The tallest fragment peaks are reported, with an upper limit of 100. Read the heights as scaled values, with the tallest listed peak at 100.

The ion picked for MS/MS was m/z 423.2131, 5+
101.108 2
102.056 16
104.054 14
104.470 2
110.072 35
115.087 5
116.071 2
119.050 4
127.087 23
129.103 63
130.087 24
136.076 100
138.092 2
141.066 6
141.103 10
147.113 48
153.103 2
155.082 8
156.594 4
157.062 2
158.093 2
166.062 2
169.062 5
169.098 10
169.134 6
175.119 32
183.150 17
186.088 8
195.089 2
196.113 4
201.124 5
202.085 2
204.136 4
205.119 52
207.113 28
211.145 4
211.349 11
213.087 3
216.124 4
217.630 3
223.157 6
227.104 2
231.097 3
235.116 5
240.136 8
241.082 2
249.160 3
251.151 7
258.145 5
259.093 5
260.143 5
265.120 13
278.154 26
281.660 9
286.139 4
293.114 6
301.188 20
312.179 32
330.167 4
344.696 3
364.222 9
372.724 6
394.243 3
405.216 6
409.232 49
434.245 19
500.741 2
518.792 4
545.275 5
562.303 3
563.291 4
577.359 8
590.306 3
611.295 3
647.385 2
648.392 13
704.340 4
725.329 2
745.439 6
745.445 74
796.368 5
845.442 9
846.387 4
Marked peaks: imm(Y) at 136.076; y3++ at 205.119; y3 at 409.232; imm(H) at 110.072; y2 at 312.179; y1 at 175.119; a2 at 207.113; imm(E) at 102.056; y7 at 796.368; y2++ at 156.594; y5 at 611.295; y6 at 725.329; y1-NH3 at 158.093; imm(K) at 101.108
Sequence: AYEEVEKKEPIANSDPHR [90%]
Chemical formula: C91H142N26O32
Protein's organism: Bacillus subtilis
Neutral mass: 2111.029 Da
Residues whose order the peaks leave open: A1-I11, S14-D15

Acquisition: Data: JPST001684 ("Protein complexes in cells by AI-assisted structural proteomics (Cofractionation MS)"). organism=Bacillus subtilis subsp. subtilis str. 168. The study maps protein–protein interactions in Bacillus subtilis by combining in-cell crosslinking MS, co-fractionation MS and AlphaFold-Multimer structure prediction. In this co-fractionation dataset, lysates of cells crosslinked in vivo with DSSO and of untreated cells (three replicates each) were separated by size exclusion chromatography and fractions analysed by label-free LC-MS/MS to compare co-elution profiles. Conditions of this sample: strain: 168. Protein cleavage by trypsin. The experiment used Q Exactive as its mass spectrometer.